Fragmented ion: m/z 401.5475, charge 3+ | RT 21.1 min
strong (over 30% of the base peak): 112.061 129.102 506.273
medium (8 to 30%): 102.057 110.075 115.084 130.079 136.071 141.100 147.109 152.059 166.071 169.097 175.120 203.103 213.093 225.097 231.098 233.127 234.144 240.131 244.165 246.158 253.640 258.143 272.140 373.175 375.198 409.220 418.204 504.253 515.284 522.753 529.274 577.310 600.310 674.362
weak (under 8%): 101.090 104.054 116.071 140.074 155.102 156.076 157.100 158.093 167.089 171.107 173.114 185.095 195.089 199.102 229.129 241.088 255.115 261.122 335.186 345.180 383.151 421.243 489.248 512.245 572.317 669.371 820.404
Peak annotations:
175.120: y1 +R
246.158: y2 +A
409.220: y3 +Y
506.273: y4 +P
253.640: y4++
577.310: y5 +A
674.362: y6 +P
272.140: b2 +RD
529.274: b4 +EK
158.093: y1-NH3
229.129: y2-NH3
489.248: y4-NH3
512.245: b4-NH3
373.175: internal-DEK
102.057: immonium E
Best candidate: RDEKPAPYAR (99%)
Molecular formula: C52H83N17O16
Calculated monoisotopic mass: 1201.6204 Da
Error: +0.2 ppm
Matched intensity: 32%
Cleavages seen: 7 of 9
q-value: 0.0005
Precursor neutral mass: 1201.621 Da
Order not shown by the fragments: R1-D2, E3-K4

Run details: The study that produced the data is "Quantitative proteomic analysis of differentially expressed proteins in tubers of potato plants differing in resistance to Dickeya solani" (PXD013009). Origin (species): Solanum tuberosum. Sample conditions: material: tuber tissue. The digestion used trypsin. The instrument used was Q Exactive.